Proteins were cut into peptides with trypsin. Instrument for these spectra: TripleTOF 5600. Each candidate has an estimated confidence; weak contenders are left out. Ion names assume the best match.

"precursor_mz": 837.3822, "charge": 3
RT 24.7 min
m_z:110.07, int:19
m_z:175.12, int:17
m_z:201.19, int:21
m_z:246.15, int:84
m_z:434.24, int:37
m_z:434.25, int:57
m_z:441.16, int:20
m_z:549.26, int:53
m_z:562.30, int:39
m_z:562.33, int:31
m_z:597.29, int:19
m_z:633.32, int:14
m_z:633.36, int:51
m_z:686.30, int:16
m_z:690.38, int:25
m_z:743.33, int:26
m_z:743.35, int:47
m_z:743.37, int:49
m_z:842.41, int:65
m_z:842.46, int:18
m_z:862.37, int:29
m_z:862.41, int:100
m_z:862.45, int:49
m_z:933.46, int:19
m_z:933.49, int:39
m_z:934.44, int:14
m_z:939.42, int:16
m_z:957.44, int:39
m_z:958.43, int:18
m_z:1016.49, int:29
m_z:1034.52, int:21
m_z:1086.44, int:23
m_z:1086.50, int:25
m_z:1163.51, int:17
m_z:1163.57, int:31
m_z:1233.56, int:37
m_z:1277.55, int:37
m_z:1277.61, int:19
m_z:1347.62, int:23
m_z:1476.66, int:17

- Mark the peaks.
  862.41	b6+
246.15	y2+
842.41	y8+
434.25	b1+
549.26	y5+
633.36	b3+
743.35	y7+
957.44	y9+
1233.56	y11+
562.33	b2+
1163.57	b9+
1016.49	b8-H2O+
690.38	b4+
1086.50	y10+
1347.62	y12+
1034.52	b8+
110.07	imm H
933.46	b7+
1277.61	b10+
175.12	y1+
1476.66	y13+
939.42	y18++

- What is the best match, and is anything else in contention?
  (+304.21)-EQAGGDATENFEDVGHSTDAR, confident

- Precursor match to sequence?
  We calculate m/z 837.3826, so the error is -0.5 ppm.